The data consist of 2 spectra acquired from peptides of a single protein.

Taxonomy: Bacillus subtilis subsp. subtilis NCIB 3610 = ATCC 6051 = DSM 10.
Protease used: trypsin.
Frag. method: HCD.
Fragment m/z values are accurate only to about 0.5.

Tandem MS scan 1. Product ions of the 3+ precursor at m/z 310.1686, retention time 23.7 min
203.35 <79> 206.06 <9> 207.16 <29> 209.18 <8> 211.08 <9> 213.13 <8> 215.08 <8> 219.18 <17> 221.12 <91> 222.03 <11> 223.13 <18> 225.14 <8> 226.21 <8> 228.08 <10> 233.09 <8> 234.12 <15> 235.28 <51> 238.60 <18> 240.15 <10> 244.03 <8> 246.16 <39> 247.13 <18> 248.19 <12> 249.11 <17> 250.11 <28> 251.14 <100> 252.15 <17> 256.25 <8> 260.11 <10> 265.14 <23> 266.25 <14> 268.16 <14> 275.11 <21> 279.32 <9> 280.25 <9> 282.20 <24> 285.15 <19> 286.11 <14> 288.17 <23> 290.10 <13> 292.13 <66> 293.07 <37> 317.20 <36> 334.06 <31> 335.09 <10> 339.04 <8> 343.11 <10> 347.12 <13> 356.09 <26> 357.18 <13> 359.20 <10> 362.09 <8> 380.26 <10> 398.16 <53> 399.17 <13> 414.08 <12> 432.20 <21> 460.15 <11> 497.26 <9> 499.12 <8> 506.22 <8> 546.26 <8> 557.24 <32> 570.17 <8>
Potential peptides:
1. IHM[Oxidation]VDAVK - 95%
Peak annotations: 223.13 -> a2, 233.09 -> b2-H2O, 246.16 -> y2, 249.11 -> b4(2+), 251.14 -> b2, 317.20 -> y3, 398.16 -> b3, 399.17 -> b3 M+1, 432.20 -> y4, 497.26 -> b4

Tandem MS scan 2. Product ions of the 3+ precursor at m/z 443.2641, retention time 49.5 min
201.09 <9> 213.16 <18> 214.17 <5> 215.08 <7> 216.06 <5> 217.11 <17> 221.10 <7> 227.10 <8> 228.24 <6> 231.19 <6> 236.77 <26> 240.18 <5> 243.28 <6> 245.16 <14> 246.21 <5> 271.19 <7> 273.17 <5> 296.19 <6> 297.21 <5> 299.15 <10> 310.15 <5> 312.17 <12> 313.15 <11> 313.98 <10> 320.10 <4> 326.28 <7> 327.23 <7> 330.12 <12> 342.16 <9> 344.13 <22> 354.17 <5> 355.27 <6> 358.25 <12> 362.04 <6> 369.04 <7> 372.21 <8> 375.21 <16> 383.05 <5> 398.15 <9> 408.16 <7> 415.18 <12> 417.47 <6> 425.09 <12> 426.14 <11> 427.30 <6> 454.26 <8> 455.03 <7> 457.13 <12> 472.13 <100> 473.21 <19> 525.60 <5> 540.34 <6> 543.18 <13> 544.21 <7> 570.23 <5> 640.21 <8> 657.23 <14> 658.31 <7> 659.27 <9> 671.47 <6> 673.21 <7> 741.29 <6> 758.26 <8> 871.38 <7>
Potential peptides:
1. LVMLLTNAPSIR - 99%
Peak annotations: 213.16 -> b2, 236.77 -> y4(2+), 344.13 -> b3, 375.21 -> y3, 457.13 -> b4, 472.13 -> y4, 473.21 -> y4 M+1, 543.18 -> y5, 570.23 -> b5, 640.21 -> y6-NH3, 657.23 -> y6, 658.31 -> y6 M+1, 741.29 -> y7-NH3, 758.26 -> y7, 871.38 -> y8

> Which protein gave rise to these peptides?
Lysine--tRNA ligase (lysS, P37477).

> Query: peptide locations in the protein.
IHMVDAVK (323-330), LVMLLTNAPSIR (477-488).

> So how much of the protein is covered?
A total of 20 of 499 residues (4%).